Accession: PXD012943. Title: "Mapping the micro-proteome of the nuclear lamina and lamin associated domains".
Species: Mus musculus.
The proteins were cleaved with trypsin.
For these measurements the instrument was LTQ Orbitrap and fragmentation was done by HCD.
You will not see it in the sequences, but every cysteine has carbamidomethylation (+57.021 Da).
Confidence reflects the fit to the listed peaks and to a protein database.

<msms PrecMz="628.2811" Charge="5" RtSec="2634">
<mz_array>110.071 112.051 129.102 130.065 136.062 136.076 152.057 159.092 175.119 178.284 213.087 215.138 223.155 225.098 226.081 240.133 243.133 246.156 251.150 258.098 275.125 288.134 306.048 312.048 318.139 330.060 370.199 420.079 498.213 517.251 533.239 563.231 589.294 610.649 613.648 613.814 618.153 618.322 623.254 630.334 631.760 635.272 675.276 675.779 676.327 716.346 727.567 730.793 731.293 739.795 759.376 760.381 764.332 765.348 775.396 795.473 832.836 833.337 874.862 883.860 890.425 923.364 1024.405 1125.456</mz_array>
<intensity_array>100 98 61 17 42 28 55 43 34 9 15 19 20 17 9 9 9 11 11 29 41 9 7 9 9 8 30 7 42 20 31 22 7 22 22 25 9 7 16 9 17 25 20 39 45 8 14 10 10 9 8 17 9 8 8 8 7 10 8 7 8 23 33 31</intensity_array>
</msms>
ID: HHLELEKQNNETWESHTTCQHCYR (99%)
Theoretical neutral mass: 3136.3628 Da; Error: +2.0 ppm; Cleavages seen: 14 of 23; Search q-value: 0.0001; Protein's organism: Mus musculus; Neutral mass: 3136.369 Da
Fragment annotation: 110.07: H immonium, 136.08: Y immonium, 159.09: W immonium, 175.12: y1, 215.14: int. LE-CO, 223.16: int. HL-CO, 225.10: int. SH, 243.13: int. LE, 251.15: int. HL, 275.13: b2, 288.13: int. TW, 318.14: y4^2, 370.20: b3-H2O, 498.21: y3, 517.25: b4, 563.23: y8^2, 630.33: b5, 631.76: y9^2, 635.27: y4, 675.28: y10^2, 730.79: y11-H2O^2, 731.29: y11-H2O^2 iso1, 739.80: y11^2, 759.38: b6, 832.84: y12^2, 833.34: y12^2 iso1, 923.36: y6, 1024.41: y7, 1125.46: y8